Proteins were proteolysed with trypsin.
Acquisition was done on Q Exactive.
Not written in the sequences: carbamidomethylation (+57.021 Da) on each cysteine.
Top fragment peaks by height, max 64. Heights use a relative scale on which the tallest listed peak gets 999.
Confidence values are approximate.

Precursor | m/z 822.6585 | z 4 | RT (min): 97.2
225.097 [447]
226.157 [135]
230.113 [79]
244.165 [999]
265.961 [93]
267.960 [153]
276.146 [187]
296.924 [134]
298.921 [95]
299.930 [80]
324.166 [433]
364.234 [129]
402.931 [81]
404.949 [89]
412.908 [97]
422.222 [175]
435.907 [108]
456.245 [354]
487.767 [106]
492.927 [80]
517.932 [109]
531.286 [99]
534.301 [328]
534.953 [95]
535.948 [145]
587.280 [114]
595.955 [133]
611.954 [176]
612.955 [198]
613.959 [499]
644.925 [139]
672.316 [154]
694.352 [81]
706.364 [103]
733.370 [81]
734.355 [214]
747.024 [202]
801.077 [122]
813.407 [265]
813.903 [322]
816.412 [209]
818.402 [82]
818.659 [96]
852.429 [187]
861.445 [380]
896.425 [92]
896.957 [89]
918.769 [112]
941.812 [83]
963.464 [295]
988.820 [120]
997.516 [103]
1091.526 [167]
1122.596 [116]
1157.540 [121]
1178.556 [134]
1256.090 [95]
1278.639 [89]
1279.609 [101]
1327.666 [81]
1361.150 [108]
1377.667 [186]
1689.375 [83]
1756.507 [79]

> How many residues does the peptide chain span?
It contains 31 residues.

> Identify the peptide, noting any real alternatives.
HSVPLPTELSSEAKTKSESTSGATQFMPDPK (confident)

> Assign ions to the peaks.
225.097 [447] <b2>
226.157 [135] <unknown>
230.113 [79] <int TQ>
244.165 [999] <y2>
265.961 [93] <unknown>
267.960 [153] <unknown>
276.146 [187] <unknown>
296.924 [134] <unknown>
298.921 [95] <unknown>
299.930 [80] <unknown>
324.166 [433] <b3>
364.234 [129] <unknown>
402.931 [81] <unknown>
404.949 [89] <unknown>
412.908 [97] <unknown>
422.222 [175] <b8-H2O 2+>
435.907 [108] <unknown>
456.245 [354] <y4>
487.767 [106] <b9 2+>
492.927 [80] <b14 3+>
517.932 [109] <unknown>
531.286 [99] <b10 2+>
534.301 [328] <b5>
534.953 [95] <unknown>
535.948 [145] <unknown>
587.280 [114] <y5>
595.955 [133] <unknown>
611.954 [176] <unknown>
612.955 [198] <unknown>
613.959 [499] <unknown>
644.925 [139] <unknown>
672.316 [154] <unknown>
694.352 [81] <unknown>
706.364 [103] <unknown>
733.370 [81] <unknown>
734.355 [214] <y6>
747.024 [202] <unknown>
801.077 [122] <unknown>
813.407 [265] <unknown>
813.903 [322] <unknown>
816.412 [209] <unknown>
818.402 [82] <p-NH3 4+>
818.659 [96] <p-NH3 4+ iso1>
852.429 [187] <unknown>
861.445 [380] <b8>
896.425 [92] <unknown>
896.957 [89] <unknown>
918.769 [112] <y26 3+>
941.812 [83] <unknown>
963.464 [295] <y8>
988.820 [120] <y28 3+>
997.516 [103] <unknown>
1091.526 [167] <y10>
1122.596 [116] <unknown>
1157.540 [121] <y22 2+>
1178.556 [134] <y11>
1256.090 [95] <unknown>
1278.639 [89] <unknown>
1279.609 [101] <y12>
1327.666 [81] <unknown>
1361.150 [108] <unknown>
1377.667 [186] <y26 2+>
1689.375 [83] <unknown>
1756.507 [79] <unknown>

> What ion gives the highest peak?
The peak at m/z 244.165 is assigned to y2, which represents the last 2 residues (PK), charge 1+.